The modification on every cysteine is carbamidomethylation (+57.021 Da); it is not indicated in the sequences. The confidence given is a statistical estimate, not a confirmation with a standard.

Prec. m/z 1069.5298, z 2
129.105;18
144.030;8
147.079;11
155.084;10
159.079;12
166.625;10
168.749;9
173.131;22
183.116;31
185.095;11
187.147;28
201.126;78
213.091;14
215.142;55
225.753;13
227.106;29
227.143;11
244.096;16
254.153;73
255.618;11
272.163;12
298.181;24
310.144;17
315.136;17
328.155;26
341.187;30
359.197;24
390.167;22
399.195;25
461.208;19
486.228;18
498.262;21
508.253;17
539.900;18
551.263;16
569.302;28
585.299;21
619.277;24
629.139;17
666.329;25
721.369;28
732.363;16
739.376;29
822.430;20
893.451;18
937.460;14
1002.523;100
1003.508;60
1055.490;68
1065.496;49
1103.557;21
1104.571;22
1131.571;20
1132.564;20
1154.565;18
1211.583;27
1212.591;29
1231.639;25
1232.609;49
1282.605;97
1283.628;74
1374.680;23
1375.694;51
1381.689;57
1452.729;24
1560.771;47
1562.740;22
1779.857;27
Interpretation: VTASPETAVAGVGHELGTAGDAGA [99%]
Modifications: none; Mass error: +7.6 ppm; From protein: Ubiquitin carboxyl-terminal hydrolase MINDY-2 (MINDY2, Q8NBR6); Position in protein: 108-131; Taxon: Homo sapiens; Order not fixed by the main ion series: V1-T2, P5-E6, G13-E15, G17-T18, G20-A22, G23-A24
Peak identities: {"147.079": "y2", "390.167": "y5", "461.208": "y6", "619.277": "y8", "732.363": "y9", "1055.490": "y12", "1154.565": "y13", "1211.583": "y14", "1282.605": "y15", "1381.689": "y16", "1452.729": "y17", "1779.857": "y20", "201.126": "b2", "272.163": "b3", "359.197": "b4", "585.299": "b6", "315.136": "y4-18", "183.116": "b2-18", "254.153": "b3-18", "341.187": "b4-18", "739.376": "b8-18", "173.131": "a2", "244.096": "int. AGD", "310.144": "int. PET-18", "328.155": "int. PET", "399.195": "int. PETA", "498.262": "int. PETAV", "569.302": "int. PETAVA", "1212.591": "y14 iso1"}

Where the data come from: organism=Homo sapiens. Fragmentation = HCD.